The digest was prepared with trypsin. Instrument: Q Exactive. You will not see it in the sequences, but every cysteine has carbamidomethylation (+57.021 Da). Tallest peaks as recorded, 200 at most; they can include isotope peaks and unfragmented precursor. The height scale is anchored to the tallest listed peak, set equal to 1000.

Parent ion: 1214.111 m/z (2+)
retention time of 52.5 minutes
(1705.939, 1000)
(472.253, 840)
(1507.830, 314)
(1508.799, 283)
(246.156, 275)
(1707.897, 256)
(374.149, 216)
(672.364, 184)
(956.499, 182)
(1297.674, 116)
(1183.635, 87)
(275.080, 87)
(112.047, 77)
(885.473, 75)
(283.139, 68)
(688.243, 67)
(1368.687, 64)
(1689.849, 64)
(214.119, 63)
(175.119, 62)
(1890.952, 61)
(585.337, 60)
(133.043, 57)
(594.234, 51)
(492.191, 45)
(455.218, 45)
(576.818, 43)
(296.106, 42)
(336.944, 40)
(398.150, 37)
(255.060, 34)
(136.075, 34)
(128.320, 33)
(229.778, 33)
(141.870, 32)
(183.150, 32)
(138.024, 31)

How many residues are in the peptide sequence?
Residues: 22.

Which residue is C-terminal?
Arginine, written R.

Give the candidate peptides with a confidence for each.
VNCYGQPTPLNQVANVSIPEAR
P(correct): 0.99
Runners-up: nothing close

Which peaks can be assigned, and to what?
y1 +R = 175.119, y2 +A = 246.156, y4 +PE = 472.253, y5 +I = 585.337, y6 +S = 672.364, y8 +NV = 885.473, y9 +A = 956.499, y11 +QV = 1183.635, y12 +N = 1297.674, y14 +PL = 1507.830, y16 +PT = 1705.939, b2 +VN = 214.119, b3 +C = 374.149, b5 +YG = 594.234, y4-NH3 = 455.218, int. NC = 275.080, int. GQP = 283.139, Imm-C(cam) = 133.043, Imm-Y = 136.075